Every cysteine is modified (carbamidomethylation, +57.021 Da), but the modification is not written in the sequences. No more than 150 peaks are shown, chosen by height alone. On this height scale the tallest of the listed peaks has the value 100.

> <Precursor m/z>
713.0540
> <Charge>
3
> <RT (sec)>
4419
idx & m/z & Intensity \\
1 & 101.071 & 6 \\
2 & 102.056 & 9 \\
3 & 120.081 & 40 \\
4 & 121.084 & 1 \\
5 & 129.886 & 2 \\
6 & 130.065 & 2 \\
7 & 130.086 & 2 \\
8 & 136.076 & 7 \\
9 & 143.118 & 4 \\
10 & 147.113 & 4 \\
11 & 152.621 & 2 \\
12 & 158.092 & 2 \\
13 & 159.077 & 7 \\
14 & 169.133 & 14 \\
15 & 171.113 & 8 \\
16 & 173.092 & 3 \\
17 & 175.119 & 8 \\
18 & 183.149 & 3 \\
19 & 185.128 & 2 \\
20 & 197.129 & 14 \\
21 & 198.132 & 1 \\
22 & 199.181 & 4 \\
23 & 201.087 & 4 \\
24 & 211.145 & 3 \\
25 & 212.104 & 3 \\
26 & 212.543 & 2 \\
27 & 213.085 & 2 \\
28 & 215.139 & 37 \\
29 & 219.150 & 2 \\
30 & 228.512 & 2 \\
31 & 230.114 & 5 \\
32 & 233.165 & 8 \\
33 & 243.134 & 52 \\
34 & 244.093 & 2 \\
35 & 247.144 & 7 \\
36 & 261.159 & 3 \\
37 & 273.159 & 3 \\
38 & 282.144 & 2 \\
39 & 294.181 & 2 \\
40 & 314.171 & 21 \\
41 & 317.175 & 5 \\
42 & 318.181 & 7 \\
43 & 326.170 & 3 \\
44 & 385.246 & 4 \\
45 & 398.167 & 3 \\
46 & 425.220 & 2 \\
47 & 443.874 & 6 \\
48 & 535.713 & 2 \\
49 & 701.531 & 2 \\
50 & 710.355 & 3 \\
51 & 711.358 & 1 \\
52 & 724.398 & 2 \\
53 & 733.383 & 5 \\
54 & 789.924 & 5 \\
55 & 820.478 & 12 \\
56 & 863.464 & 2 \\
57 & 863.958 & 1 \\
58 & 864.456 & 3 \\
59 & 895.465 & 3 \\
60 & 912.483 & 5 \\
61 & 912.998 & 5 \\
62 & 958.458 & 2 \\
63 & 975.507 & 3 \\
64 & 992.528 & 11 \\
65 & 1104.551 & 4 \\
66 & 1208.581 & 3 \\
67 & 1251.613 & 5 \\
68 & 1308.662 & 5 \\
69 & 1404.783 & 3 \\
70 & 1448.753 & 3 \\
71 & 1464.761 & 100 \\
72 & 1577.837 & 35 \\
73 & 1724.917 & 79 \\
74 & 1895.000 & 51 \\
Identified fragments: [(175.12, "y1"), (820.48, "y7"), (992.53, "y9"), (1464.76, "y13"), (1577.84, "y14"), (1724.92, "y15"), (912.48, "y16^2"), (1895.00, "y17"), (243.13, "b2"), (314.17, "b3"), (158.09, "y1-NH3"), (975.51, "y9-NH3"), (1104.55, "y10-NH3"), (1251.61, "y11-NH3"), (215.14, "a2"), (143.12, "int AV-CO"), (159.08, "int TG"), (169.13, "int PV-CO"), (171.11, "int AV"), (173.09, "int EA-CO"), (183.15, "int LP-CO"), (185.13, "int AL"), (197.13, "int PV"), (201.09, "int EA"), (211.15, "int LP"), (219.15, "int VF-CO"), (233.17, "int FL-CO"), (247.14, "int VF"), (261.16, "int FL"), (318.18, "int AVF"), (102.06, "imm(E)"), (120.08, "imm(F)"), (121.08, "imm(F) iso1"), (198.13, "int PV iso1")]
Proposed sequence: LEAVFLPVFEGDRFALTGR
Estimated confidence: probable
Molecular formula: C100H153N25O27
Intensity explained: 82%
Residues the ladder does not order: L1-E2, P7-E10, G11-D12, R13-G18

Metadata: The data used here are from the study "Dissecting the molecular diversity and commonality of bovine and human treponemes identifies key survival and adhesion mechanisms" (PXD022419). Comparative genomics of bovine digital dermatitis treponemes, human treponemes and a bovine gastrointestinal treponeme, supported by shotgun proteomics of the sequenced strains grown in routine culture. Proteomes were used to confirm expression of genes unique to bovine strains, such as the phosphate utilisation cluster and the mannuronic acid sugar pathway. The sample: material: cell pellet. Protein digestion was performed with trypsin. The instrument in this experiment was Q Exactive.